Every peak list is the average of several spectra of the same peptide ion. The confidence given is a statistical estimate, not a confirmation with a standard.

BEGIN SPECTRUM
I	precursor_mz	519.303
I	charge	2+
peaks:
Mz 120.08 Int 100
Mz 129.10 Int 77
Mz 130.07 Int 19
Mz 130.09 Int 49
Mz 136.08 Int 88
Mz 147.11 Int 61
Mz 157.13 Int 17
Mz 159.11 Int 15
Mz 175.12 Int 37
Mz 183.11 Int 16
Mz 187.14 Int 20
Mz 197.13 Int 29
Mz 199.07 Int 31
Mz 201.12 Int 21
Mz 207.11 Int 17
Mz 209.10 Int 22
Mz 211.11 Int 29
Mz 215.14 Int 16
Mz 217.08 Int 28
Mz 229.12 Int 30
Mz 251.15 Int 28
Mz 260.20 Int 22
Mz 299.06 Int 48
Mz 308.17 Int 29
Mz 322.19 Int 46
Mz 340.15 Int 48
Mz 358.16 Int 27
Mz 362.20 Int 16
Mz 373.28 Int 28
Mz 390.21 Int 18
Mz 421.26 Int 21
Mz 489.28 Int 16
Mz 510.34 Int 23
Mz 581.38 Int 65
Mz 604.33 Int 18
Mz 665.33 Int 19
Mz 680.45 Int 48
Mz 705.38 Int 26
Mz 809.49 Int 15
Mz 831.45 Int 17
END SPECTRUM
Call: LN(deam)EVAHLLK 0.99
Molecular formula: C47H80N12O14
Cleavages seen: 7 of 8
Fragment matches: {"129.10": "y1-H2O", "130.09": "y1-NH3", "147.11": "y1", "201.12": "a2", "211.11": "b2-H2O", "229.12": "b2", "260.20": "y2", "308.17": "int. VAH", "322.19": "int. AHL", "340.15": "b3-H2O", "358.16": "b3", "373.28": "y3", "421.26": "int. VAHL", "510.34": "y4", "581.38": "y5", "665.33": "b6", "680.45": "y6", "809.49": "y7"}

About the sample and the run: The sample was taken from Escherichia coli. Fragmentation by HCD.